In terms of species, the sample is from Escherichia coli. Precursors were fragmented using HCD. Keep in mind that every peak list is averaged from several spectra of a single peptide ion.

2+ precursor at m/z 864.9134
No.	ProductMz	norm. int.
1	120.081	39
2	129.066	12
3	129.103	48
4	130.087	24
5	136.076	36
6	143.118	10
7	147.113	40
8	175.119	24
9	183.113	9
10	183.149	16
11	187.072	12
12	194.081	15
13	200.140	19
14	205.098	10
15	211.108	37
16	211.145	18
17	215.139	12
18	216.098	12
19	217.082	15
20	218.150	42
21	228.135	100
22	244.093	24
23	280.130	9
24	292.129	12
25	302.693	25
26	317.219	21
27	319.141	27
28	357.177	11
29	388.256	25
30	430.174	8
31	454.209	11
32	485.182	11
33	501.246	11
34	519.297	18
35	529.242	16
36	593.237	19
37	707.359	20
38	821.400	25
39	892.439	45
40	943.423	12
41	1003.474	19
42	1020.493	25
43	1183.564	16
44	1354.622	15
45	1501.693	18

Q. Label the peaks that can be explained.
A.
147.113 y1
218.150 y2
317.219 y3
388.256 y4
519.297 y5
707.359 y7
821.400 y8
892.439 y9
1020.493 y10
1183.564 y11
1354.622 y13
1501.693 y14
228.135 b2
129.103 y1-H2O
130.087 y1-NH3
1003.474 y10-NH3
211.108 b2-NH3
529.242 b5-NH3
200.140 a2
205.098 internal FG
292.129 internal YQ
319.141 internal FGN
120.081 immonium F
136.076 immonium Y

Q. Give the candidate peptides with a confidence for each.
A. VQFGNYQANGMMAVAK
Estimated probability: 99%

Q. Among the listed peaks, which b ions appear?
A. b2.

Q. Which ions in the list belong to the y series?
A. y1, y2, y3, y4, y5, y7, y8, y9, y10, y11, y13 and y14.

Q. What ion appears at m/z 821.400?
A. m/z 821.400 corresponds to y8, i.e. the last 8 residues (NGMMAVAK), charge 1+.